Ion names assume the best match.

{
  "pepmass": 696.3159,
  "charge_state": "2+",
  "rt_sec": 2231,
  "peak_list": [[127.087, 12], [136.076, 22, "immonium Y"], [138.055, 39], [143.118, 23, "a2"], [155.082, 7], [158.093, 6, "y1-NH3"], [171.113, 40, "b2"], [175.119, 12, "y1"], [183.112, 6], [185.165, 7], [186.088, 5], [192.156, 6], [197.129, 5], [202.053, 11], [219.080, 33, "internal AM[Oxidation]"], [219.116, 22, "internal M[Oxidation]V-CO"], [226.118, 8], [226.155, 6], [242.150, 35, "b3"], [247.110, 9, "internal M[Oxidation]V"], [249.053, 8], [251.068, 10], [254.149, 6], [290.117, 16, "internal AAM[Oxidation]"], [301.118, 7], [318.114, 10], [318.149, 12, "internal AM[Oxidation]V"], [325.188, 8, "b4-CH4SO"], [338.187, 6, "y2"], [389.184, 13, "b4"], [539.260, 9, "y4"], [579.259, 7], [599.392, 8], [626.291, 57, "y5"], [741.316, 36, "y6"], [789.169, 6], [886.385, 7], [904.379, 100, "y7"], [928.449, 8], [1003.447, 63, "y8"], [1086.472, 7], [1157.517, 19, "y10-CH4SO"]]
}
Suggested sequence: VAAM[Oxidation]VYDSSNYR (very strong)
Modifications: oxidation on M4
Calculated monoisotopic mass: 1390.6187 Da
Precursor mass error: -1.1 ppm
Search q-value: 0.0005
Protein match: C-type lectin domain-containing protein (PTSG_10931, F2URF2)
Order not shown by the fragments: V1-A2, S9-N10

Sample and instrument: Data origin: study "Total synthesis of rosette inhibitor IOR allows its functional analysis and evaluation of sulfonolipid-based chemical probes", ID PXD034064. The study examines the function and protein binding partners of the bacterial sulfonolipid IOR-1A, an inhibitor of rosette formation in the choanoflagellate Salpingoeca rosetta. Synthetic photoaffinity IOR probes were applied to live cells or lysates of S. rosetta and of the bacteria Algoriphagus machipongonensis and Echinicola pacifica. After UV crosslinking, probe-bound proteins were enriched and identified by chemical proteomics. The protease used was trypsin.